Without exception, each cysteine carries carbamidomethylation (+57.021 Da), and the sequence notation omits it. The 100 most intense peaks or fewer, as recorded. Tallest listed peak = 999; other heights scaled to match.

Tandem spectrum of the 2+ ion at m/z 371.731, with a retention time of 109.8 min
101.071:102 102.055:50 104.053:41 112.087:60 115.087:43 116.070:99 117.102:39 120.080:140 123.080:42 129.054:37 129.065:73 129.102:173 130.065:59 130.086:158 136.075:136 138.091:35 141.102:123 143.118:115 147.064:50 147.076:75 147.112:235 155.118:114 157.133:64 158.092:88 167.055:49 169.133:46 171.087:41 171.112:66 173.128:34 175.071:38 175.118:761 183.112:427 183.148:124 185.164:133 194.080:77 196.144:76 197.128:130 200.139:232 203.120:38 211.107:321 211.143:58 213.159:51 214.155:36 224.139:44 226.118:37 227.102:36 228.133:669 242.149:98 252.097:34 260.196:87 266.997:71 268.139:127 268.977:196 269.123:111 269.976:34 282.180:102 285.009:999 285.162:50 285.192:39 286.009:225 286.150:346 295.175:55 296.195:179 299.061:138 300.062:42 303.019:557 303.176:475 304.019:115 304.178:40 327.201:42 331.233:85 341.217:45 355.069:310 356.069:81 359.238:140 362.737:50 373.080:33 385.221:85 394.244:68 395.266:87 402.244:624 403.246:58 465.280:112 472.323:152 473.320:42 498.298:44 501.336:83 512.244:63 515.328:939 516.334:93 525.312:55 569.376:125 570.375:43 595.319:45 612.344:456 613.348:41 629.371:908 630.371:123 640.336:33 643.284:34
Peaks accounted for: nothing assigned
Peptide call: unknown
Measured neutral mass: 741.447 Da

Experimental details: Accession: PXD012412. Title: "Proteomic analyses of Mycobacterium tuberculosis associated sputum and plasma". The study covers Mycobacterium tuberculosis and Homo sapiens. Conditions of this sample: extract: FASP tryptic digest. The protease used was trypsin. Instrument = Q Exactive; fragmentation = HCD.